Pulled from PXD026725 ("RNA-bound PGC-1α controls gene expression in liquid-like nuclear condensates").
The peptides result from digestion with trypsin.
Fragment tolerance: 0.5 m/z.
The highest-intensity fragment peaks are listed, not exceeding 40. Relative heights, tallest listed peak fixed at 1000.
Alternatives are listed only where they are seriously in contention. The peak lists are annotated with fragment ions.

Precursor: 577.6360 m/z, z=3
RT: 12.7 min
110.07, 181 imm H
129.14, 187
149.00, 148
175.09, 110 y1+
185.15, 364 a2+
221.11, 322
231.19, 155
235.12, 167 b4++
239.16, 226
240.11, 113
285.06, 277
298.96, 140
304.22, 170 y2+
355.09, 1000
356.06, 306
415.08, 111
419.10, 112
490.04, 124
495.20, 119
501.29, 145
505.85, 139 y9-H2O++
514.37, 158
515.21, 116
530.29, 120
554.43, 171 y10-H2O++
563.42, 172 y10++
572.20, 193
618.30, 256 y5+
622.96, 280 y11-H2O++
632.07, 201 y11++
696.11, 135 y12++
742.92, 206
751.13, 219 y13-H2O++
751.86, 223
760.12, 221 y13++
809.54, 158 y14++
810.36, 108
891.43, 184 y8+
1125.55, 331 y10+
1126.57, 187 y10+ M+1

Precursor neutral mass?
First m/z − 1.00728, then × 3: 1729.886 Da.

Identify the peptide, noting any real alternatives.
IVQKHPHTGDGKEER (0.99)